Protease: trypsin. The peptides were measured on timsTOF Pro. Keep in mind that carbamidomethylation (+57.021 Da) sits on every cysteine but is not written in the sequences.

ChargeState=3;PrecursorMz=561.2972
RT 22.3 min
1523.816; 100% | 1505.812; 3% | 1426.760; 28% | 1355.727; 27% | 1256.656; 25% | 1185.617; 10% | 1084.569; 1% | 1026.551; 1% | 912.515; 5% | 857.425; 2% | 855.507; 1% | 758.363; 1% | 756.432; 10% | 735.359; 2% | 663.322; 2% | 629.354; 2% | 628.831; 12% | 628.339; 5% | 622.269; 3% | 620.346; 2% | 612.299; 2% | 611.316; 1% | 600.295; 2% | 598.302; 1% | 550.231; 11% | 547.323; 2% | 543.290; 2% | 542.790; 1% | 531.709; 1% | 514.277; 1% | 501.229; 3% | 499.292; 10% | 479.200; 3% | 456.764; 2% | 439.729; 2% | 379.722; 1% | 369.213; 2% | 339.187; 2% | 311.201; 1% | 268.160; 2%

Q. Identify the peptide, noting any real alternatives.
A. SAPAVATGDGVKEPLNR
Confidence in the match: secure, 99%
Alternative assignments: none in contention

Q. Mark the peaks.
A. y8++ 456.764, y4 499.292, y9++ 514.277, y10++ 542.790, y10++ isotope 543.290, y5-NH3 611.316, y5 628.339, y12++ 628.831, y6 756.432, y7 855.507, y8 912.515, y10 1084.569, y11 1185.617, y12 1256.656, y13 1355.727, y14 1426.760, y15-H2O 1505.812, y15 1523.816

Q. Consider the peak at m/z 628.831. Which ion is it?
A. m/z 628.831 is y12++: the last 12 residues (ATGDGVKEPLNR), charge 2+.

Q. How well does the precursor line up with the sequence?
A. Error in ppm: -5.8 (calculated m/z 561.3004).

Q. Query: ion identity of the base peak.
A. The signal at m/z 1523.816 is annotated y15: the last 15 residues (PAVATGDGVKEPLNR), charge 1+.

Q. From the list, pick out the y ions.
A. y4, y5, y6, y7, y8, y9, y10, y11, y12, y13, y14 and y15.